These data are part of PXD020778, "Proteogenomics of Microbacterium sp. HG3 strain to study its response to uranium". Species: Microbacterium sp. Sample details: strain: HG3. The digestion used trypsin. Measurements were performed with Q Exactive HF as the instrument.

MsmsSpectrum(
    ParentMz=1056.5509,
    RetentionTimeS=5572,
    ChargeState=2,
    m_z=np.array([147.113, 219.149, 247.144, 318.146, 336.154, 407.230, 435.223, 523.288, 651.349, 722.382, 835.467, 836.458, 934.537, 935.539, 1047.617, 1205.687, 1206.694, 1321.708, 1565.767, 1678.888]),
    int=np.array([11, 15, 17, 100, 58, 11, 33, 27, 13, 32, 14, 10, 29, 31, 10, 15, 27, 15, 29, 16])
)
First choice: STFVLDEDGTIVLAQYNVK (confidence 99%)
Modified residues: none; Elemental formula: C95H150N22O32; Theoretical neutral mass: 2111.0787 Da; Bond coverage: 10 of 18; Observed mass: 2111.087 Da
Peak assignments:
147.113 y1
523.288 y4
651.349 y5
722.382 y6
835.467 y7
934.537 y8
1047.617 y9
1205.687 y11
336.154 b3
435.223 b4
318.146 b3-H2O
407.230 a4
219.149 int FV-CO
247.144 int FV
935.539 y8 iso1